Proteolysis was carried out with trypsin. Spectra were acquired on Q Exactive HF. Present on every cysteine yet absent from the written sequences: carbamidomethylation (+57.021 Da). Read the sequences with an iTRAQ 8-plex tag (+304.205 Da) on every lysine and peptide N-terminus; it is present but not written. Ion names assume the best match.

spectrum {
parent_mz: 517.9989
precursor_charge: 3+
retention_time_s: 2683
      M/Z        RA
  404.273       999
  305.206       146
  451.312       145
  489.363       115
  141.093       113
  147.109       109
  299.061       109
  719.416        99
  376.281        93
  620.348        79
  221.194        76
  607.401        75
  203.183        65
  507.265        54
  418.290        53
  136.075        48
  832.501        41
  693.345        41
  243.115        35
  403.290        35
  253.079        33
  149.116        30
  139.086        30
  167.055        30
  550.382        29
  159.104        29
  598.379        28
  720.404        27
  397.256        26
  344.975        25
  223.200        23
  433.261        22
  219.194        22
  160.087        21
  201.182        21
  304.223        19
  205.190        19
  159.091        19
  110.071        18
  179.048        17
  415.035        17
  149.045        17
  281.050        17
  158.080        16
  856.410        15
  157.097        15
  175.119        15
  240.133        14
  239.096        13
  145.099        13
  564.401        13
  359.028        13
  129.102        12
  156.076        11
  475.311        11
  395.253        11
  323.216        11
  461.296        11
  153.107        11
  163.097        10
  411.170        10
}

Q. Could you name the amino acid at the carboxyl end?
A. That is lysine (K).

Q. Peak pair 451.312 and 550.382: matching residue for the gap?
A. The separation is 99.070, consistent with valine (V) at residue mass 99.068.

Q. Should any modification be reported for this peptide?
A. No modifications to list.

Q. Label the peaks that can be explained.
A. 451.31: y1, 507.27: b2, 550.38: y2, 607.40: y3, 620.35: b3, 719.42: b4, 832.50: b5

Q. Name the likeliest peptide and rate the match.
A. SDIVLLGVK (prob. 0.99)

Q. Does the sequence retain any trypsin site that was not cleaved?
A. There are none.

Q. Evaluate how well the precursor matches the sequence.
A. Against the calculated m/z of 518.0025, the error is -7.0 ppm.

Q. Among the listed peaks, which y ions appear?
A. y1, y2 and y3.